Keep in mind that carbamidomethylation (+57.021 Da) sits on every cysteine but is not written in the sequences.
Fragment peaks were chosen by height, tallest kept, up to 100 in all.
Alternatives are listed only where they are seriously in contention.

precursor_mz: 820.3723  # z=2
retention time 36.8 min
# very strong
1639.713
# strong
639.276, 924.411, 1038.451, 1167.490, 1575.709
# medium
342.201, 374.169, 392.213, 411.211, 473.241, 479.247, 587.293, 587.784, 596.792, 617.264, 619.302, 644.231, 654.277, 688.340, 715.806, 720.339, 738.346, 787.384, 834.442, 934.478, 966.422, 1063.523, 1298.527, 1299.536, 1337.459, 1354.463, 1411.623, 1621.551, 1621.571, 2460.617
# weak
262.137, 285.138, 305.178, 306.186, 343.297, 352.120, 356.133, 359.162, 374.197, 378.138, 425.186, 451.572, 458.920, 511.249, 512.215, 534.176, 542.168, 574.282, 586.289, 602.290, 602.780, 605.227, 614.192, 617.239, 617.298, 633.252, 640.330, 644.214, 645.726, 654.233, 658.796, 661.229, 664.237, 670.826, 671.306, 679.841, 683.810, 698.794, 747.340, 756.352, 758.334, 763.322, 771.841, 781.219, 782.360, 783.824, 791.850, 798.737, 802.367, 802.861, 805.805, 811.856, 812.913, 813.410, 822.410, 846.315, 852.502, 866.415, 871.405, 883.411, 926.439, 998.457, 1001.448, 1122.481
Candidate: VELMENGEVCSSASK (99%)
Modifications: only the fixed ones
Elemental formula: C65H110N18O27S2
Mass error: +4.3 ppm
Cleavages seen: 10 of 14
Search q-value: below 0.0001
Observed mass: 1638.730 Da
Explained peaks: [(305.18, "y3"), (342.20, "b3"), (374.20, "y4-H2O"), (392.21, "y4"), (425.19, "y8-H2O^2+"), (473.24, "b4"), (479.25, "y5"), (602.29, "b5"), (639.28, "y6"), (720.34, "y7-H2O"), (738.35, "y7"), (811.86, "precursor-NH3^2+"), (924.41, "y9"), (1001.45, "b9"), (1038.45, "y10"), (1167.49, "y11"), (1298.53, "y12"), (1299.54, "y12 isotope"), (1411.62, "y13")]

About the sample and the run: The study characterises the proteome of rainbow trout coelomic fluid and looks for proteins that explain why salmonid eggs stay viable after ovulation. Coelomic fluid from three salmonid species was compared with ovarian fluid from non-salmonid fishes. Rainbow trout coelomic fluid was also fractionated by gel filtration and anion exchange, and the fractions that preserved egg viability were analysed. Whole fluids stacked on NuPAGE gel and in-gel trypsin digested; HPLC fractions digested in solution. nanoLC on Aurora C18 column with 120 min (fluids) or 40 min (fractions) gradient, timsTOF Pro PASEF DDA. Enzyme: trypsin. Instrument for these spectra: timsTOF Pro.